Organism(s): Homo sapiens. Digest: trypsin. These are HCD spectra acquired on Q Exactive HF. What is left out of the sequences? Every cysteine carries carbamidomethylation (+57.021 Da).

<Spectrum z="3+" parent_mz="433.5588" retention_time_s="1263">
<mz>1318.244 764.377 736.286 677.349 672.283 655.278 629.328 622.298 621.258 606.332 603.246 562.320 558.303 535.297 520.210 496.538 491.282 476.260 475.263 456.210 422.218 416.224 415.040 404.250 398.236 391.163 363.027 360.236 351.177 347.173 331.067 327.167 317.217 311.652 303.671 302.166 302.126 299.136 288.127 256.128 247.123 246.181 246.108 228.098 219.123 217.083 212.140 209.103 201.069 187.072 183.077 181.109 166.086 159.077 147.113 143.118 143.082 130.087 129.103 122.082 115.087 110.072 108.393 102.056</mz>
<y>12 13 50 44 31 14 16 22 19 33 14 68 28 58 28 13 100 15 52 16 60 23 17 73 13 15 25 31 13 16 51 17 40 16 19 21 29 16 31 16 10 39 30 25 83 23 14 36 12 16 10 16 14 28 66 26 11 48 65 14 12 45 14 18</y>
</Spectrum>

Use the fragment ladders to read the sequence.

The precursor is at m/z 433.5588, its charge is 3+, and its neutral mass is 1297.655 Da.

y series (read from the C-terminus; start 19.018, water plus a proton):
y1 147.113: +128.095 = K
y3 360.236: +213.123 = tentatively G + R, or N + V, order unknown
y4 475.263: +115.027 = perhaps D
y5 622.298: +147.035 = M(+15.99)
y7 764.377: +142.079 = perhaps A + A
From the end of the y ladder to the whole peptide (MH+): 534.28 = an unassigned stretch

b series, read from the N-terminus, starting from a proton (1.007):
b2 209.103: +208.096 = tentatively A + H, order unknown
b4 351.177: +142.074 = perhaps A + A
b5 422.218: +71.041 = A
b6 535.297: +113.079 = L/I
b7 606.332: +71.035 = A

From b 606.332, y 622.298 and the neutral mass: 71.04 = A

Result: <208.096><142.074>ALAAM[+15.9949]<115.027><213.123>K, incomplete where a mass is shown. L = Leu or Ile.

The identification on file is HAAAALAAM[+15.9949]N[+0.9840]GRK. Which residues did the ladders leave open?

208.096 = HA (calculated 208.096)
142.074 = AA (calculated 142.074)
115.027 = N[+0.9840] (calculated 115.027)
213.123 = GR (calculated 213.123)
Its calculated mass is 1297.656 Da, and the precursor gives 1297.655.

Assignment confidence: 0.99
Interpreted peaks:
110.07 imm. H
129.10 y1-H2O
130.09 y1-NH3
147.11 y1
181.11 a2
209.10 b2
303.67 b7++
311.65 y5++
347.17 y6++
351.18 b4
360.24 y3
422.22 b5
475.26 y4
535.30 b6
558.30 y5-CH4SO
606.33 b7
622.30 y5
764.38 y7